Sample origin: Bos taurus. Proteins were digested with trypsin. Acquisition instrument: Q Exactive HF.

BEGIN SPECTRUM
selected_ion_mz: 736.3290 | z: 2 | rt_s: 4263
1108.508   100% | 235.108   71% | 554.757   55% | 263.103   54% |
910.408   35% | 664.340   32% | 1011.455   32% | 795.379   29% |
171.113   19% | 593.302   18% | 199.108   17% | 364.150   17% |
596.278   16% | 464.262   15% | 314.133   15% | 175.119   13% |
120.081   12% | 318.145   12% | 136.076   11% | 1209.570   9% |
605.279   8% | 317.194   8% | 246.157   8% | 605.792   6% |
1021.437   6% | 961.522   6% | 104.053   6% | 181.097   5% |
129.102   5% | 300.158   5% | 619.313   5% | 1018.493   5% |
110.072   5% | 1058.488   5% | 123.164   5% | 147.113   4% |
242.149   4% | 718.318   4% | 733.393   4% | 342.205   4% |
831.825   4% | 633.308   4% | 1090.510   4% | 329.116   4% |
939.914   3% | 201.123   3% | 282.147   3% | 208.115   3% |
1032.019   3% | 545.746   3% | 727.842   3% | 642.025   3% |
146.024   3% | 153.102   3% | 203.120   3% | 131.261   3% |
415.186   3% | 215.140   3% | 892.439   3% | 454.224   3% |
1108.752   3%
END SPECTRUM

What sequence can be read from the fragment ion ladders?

For the precursor at m/z 736.3290 in charge state 2+, the neutral mass is 1470.643 Da.

We read the y series from the C-terminus, starting from water plus a proton (19.018):
y1 175.119: +156.101 = R
y2 246.157: +71.038 = A
y3 317.194: +71.037 = A
y4 464.262: +147.068 = F
y5 593.302: +129.040 = E
y6 664.340: +71.038 = A
y7 795.379: +131.039 = M
y8 910.408: +115.029 = D
y9 1011.455: +101.047 = T
y10 1108.508: +97.053 = P
Last y ion to MH+: 363.14 = a gap (residues unknown)

Here is the b series, read from the N-terminus and starting from a proton (1.007):
b2 263.103: +262.096 = tentatively D + F, or M + M, order unknown
b3 364.150: +101.047 = T

What the steps support is {262.096}TPTDMAEFAAR; they leave the rest open.

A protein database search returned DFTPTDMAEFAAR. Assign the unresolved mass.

Gap 262.096 -> DF (262.095)
Peptide mass: 1470.645 Da (calculated).

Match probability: 0.99
Fragment ions: [(104.05, "imm M"), (120.08, "imm F"), (171.11, "internal TP-28"), (175.12, "y1"), (181.10, "internal TP-18"), (199.11, "internal TP"), (235.11, "a2"), (246.16, "y2"), (263.10, "b2"), (282.15, "internal TPT-18"), (300.16, "internal TPT"), (314.13, "internal PTD"), (317.19, "y3"), (364.15, "b3"), (464.26, "y4"), (554.76, "y10^2"), (593.30, "y5"), (596.28, "y11-18^2"), (605.28, "y11^2"), (664.34, "y6"), (795.38, "y7"), (910.41, "y8"), (1011.46, "y9"), (1108.51, "y10")]